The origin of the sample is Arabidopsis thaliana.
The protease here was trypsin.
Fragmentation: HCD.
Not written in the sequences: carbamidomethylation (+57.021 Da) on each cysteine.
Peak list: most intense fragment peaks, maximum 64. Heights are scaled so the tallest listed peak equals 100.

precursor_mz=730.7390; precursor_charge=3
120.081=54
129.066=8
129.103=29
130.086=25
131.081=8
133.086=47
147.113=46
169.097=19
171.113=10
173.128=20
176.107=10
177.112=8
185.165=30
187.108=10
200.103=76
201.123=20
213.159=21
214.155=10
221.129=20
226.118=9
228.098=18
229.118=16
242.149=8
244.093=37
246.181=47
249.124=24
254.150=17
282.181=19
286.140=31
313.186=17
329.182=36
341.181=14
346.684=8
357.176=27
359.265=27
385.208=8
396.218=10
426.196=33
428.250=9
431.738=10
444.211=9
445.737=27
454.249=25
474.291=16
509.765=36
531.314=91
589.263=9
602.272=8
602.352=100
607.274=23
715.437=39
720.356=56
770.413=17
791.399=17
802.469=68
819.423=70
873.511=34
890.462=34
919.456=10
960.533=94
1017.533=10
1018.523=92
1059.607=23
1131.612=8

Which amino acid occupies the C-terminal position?
Lysine (K)

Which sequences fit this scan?
1. FTN[+0.9840]KDIVAQIVSASIAGDIVK (95%)

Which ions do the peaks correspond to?
y1 at 147.11, y2 at 246.18, y3 at 359.27, y4 at 474.29, y5 at 531.31, y6 at 602.35, y7 at 715.44, y8 at 802.47, y9 at 873.51, y10 at 960.53, y11 at 1059.61, b2 at 249.12, b5 at 607.27, b6 at 720.36, b7 at 819.42, b8 at 890.46, b8++ at 445.74, b9 at 1018.52, b9++ at 509.77, b10 at 1131.61, y1-H2O at 129.10, y1-NH3 at 130.09, y9-H2O++ at 428.25, b5-H2O at 589.26, a2 at 221.13, int(AG) at 129.07, int(VS-H2O) at 169.10, int(VA) at 171.11, int(SI-CO) at 173.13, int(IV-CO) at 185.17, int(VS) at 187.11, int(AQ) at 200.10, int(SI) at 201.12, int(IV) at 213.16, int(QI-CO) at 214.16, int(DI) at 229.12, int(QI) at 242.15, int(AGD) at 244.09, int(GDI) at 286.14, int(AQI) at 313.19, int(SIAG) at 329.18, int(IAGD) at 357.18, int(GDIV) at 385.21, immonium F at 120.08